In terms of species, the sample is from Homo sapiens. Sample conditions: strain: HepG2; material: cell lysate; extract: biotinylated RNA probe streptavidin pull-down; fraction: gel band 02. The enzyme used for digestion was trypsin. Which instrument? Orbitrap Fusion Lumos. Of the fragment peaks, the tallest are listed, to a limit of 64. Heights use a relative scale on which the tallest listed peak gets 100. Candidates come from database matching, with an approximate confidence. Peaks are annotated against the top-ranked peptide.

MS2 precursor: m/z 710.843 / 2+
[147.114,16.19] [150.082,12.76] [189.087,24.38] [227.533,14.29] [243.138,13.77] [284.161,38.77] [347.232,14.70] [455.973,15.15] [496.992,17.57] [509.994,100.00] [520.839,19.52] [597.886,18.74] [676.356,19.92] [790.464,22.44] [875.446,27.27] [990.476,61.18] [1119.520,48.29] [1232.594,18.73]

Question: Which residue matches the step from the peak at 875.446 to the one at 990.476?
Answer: Gap 115.030: aspartate (D), residue mass 115.027.

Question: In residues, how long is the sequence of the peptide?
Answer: 13 residues in total.

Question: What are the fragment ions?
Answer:
mz,ion
147.11,y1
347.23,y3
676.36,y6
875.45,y8
990.48,y9
1119.52,y10
1232.59,y11
189.09,b2
284.16,b3-H2O

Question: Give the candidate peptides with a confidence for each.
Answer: TSLEDAQVDDSIK 0.99

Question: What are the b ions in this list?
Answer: b2.

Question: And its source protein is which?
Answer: Zinc finger protein 106 (ZNF106, Q9H2Y7), residues 672 to 684.

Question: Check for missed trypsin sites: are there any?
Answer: It has none.